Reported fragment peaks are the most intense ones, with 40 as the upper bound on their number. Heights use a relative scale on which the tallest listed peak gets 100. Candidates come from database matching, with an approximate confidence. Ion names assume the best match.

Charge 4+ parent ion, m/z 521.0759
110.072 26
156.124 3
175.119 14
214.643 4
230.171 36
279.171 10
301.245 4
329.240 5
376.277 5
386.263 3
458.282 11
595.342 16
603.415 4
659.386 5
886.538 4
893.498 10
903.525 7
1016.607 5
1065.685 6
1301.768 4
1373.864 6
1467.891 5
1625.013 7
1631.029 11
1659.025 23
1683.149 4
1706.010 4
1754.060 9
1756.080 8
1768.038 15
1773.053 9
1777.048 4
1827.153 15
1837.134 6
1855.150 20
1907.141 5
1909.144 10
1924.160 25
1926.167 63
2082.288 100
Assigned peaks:
m/z 175.119: y1
m/z 603.415: y3
m/z 903.525: y7
m/z 1016.607: y8
m/z 1373.864: y9
m/z 329.240: b1
m/z 458.282: b2
m/z 595.342: b3
m/z 1065.685: b5
m/z 301.245: a1
m/z 110.072: H immonium
m/z 230.171: whole tag
Candidates:
1. (tmt)-VEHIK(tmt)LGGGEK(tmt)AR (0.99)
Calculated mass: 2080.2725 Da | Precursor mass error: +0.9 ppm | Intensity explained: 26% | Cleavages seen: 8 of 12 | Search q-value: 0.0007 | Protein: Methylcrotonoyl-CoA carboxylase beta chain, mitochondrial (MCCC2, Q9HCC0) | Residues: 60-72 | Organism: Homo sapiens

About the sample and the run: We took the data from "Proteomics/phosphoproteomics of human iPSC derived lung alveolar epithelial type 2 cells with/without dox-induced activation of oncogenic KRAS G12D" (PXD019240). Material from Homo sapiens was analysed. Conditions of this sample: strain: iPSC line with NKX2-1 GFP and SFTPC tdTomato reporters; material: iPSC-derived alveolar epithelial type 2 cells; genotype: doxycycline-inducible KRAS G12D in AAVS1; extract: whole proteome; tmt mix: doxycycline vs vehicle. Protein digestion was performed with trypsin. MS used: Q Exactive HF-X. Fragment m/z values are singly charged equivalents where a charge could be assigned, and as recorded otherwise.